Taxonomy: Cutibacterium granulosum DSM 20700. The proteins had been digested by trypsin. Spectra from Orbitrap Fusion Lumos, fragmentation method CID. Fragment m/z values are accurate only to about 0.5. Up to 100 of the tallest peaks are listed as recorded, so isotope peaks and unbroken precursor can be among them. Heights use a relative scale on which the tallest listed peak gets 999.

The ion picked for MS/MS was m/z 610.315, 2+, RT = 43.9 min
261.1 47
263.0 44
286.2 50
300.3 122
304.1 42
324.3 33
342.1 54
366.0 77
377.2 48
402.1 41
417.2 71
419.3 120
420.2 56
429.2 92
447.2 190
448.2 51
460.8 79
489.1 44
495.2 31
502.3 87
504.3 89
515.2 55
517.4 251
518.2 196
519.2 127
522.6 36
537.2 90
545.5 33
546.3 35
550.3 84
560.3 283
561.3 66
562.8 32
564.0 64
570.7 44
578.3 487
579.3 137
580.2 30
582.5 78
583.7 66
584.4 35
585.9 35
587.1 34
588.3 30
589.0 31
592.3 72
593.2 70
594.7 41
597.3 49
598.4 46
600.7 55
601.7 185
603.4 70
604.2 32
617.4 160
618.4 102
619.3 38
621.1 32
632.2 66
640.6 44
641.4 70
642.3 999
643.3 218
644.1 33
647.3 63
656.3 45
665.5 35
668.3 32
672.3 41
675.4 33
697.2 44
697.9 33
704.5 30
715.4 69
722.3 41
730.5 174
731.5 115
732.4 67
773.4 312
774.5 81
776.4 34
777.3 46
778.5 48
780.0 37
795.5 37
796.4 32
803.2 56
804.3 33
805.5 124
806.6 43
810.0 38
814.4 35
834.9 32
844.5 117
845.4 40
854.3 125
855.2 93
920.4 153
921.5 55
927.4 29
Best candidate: SVLFMPGANQR (firm, 99%)
Monoisotopic mass: 1218.6179 Da; Intensity explained: 45%; Bonds covered: 6 of 10; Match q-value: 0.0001; Protein: HpcH/HpaI aldolase/citrate lyase family protein (H641_05968, U1FBE4); Species: Cutibacterium granulosum; Observed mass: 1218.615 Da; Residues the ladder does not order: S1-V2, G7-A8, N9-R11
Peaks accounted for:
y6	642.3
b5	578.3
y7	773.4
b5-H2O	560.3
y9++	517.4
y6 M+1	643.3
b4	447.2
y8	920.4
b5 M+1	579.3
b3	300.3
a4	419.3
b4-H2O	429.2
a5	550.3
y7 M+1	774.5
y3	417.2
b5-H2O M+1	561.3
y8 M+1	921.5
b4 M+1	448.2
y2-NH3	286.2
b6	675.4